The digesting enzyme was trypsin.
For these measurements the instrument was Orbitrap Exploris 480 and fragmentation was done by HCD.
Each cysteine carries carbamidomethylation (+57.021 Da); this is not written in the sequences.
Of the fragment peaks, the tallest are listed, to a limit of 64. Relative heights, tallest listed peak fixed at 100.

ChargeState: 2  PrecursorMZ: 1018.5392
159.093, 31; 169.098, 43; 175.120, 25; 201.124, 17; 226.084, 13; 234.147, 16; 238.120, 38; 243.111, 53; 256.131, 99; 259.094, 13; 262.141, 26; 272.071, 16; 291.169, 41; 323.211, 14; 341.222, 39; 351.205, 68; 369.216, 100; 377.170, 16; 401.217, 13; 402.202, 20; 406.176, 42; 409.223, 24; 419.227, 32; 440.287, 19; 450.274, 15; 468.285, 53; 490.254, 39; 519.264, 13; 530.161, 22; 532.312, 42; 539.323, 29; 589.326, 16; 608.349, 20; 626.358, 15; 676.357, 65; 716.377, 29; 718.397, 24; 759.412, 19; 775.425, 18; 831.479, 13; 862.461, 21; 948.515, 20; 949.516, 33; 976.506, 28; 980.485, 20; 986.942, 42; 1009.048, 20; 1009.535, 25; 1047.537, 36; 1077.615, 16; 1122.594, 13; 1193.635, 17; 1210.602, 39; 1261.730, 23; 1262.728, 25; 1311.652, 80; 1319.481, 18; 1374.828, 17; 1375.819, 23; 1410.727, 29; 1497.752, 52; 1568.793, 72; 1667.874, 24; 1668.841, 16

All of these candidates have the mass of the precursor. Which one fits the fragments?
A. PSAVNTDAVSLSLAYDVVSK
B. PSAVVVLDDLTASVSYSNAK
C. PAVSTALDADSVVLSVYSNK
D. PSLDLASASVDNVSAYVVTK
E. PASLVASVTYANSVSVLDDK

Answer: E, PASLVASVTYANSVSVLDDK. The number of matched b and y ions is 2 for A, 2 for B, 1 for C, 0 for D and 21 for E.

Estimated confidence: 98%
Peak annotations:
262.141  y2
377.170  y3
490.254  y4
589.326  y5
676.357  y6
775.425  y7
862.461  y8
976.506  y9
1047.537  y10
1210.602  y11
1311.652  y12
1410.727  y13
1497.752  y14
1568.793  y15
1667.874  y16
169.098  b2
256.131  b3
369.216  b4
468.285  b5
539.323  b6
626.358  b7
238.120  b3-H2O
351.205  b4-H2O
450.274  b5-H2O
608.349  b7-H2O
341.222  a4
440.287  a5
1009.535  precursor-H2O^2+
201.124  SL internal